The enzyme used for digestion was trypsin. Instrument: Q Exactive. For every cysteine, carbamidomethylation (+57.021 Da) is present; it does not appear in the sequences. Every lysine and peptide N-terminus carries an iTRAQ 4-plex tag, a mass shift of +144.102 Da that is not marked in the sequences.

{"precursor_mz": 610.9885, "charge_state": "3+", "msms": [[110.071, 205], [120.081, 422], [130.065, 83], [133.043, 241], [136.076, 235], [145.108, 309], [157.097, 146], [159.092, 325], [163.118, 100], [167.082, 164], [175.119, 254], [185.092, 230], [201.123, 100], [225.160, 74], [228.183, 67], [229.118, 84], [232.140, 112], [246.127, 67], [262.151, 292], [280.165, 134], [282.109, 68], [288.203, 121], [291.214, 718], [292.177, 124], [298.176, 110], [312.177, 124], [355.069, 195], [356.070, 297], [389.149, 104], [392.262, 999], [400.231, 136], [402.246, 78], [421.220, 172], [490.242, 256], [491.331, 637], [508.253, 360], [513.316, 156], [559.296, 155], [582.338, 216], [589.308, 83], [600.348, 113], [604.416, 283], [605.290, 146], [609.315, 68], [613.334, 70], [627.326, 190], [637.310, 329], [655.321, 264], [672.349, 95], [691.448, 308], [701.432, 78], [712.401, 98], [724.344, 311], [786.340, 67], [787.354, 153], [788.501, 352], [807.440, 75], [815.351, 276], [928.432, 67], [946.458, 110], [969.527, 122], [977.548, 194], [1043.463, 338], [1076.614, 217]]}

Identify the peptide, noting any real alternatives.
FESFCLDPSLVTK (high)

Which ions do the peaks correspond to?
F immonium at 120.08, C(cam) immonium at 133.04, whole tag at 145.11, internal-PS-28 at 157.10, internal-PS-18 at 167.08, internal-PS at 185.09, internal-SL at 201.12, internal-LD at 229.12, internal-PSL-18 at 280.17, y1 at 291.21, b1 at 292.18, internal-PSL at 298.18, internal-CLD at 389.15, y2 at 392.26, b2 at 421.22, b3-18 at 490.24, y3 at 491.33, b3 at 508.25, y4 at 604.42, a4 at 627.33, b4-18 at 637.31, b4 at 655.32, y5 at 691.45, a5 at 787.35, y6 at 788.50, b5 at 815.35, b6 at 928.43, b7 at 1043.46

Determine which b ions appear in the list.
b1, b2, b3, b4, b5, b6 and b7.

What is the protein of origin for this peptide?
Signal recognition particle subunit SRP68 (Srp68, Q8BMA6), residues 556 to 568.

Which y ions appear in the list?
y1, y2, y3, y4, y5 and y6.

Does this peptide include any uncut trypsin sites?
Zero missed sites.